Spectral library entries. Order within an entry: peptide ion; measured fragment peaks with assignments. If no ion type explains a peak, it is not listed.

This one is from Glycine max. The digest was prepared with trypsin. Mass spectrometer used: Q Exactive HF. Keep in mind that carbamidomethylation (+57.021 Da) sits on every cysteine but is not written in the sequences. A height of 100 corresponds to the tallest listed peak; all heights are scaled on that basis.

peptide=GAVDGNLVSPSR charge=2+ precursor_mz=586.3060
86.0968 <100> [L/I immonium]
87.0554 <7> [N immonium]
101.0714 <42> [a2]
129.0656 <24> [b2]
158.0918 <12> [y1-NH3]
175.1189 <30> [y1]
342.1803 <8> [y3-NH3]
359.2011 <9> [y3]
446.2354 <46> [y4]
545.3010 <33> [y5]
658.3829 <10> [y6]
829.4437 <12> [y8]
944.4647 <31> [y9]
Probability: 99%

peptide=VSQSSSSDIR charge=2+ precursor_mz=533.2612
84.0450 <12> [Q-NH3 immonium]
86.0968 <100> [L/I immonium]
88.0397 <16> [D immonium]
101.0713 <30> [Q immonium]
158.0928 <2> [y1-NH3]
159.1125 <13> [a2]
169.0971 <2> [b2-H2O]
175.1189 <13> [y1]
187.1077 <6> [b2]
288.2024 <50> [y2]
297.1549 <5> [b3-H2O]
298.1391 <6> [b3-NH3]
303.1289 <2> [internal SQS]
403.2287 <2> [y3]
431.2068 <2> [y8-H2O(2+)]
490.2615 <4> [y4]
577.2947 <8> [y5]
664.3233 <11> [y6]
751.3613 <30> [y7]
862.3824 <13> [y8-NH3]
879.4133 <7> [y8]
966.4377 <6> [y9]
Probability: 99%

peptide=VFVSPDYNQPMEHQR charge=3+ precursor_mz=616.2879
136.0759 <29> [Y immonium]
157.0971 <6> [internal SP-CO]
159.1124 <5> [internal VS-CO]
167.0797 <2> [internal SP-H2O]
175.1188 <20> [y1]
185.0919 <12> [internal SP]
187.1066 <3> [internal VS]
213.0869 <31> [internal PD]
219.1492 <100> [a2]
243.1087 <3> [internal NQ]
247.1441 <59> [b2]
278.1145 <5> [internal YN]
282.1079 <5> [internal SPD-H2O]
286.1526 <3> [y2-NH3]
300.1188 <16> [internal SPD]
303.1776 <10> [y2]
334.1737 <4> [internal FVS]
346.2155 <4> [b3]
376.1515 <15> [internal PDY]
440.2382 <20> [y3]
454.7079 <3> [y7-NH3(2+)]
490.1939 <14> [internal PDYN]
569.2805 <15> [y4]
707.8114 <13> [y11(2+)]
708.3146 <14> [y11(2+) iso1]
751.3290 <6> [y12(2+)]
797.3688 <97> [y6]
925.4322 <15> [y7]
1039.4735 <26> [y8]
1202.5261 <5> [y9]
Probability: 99%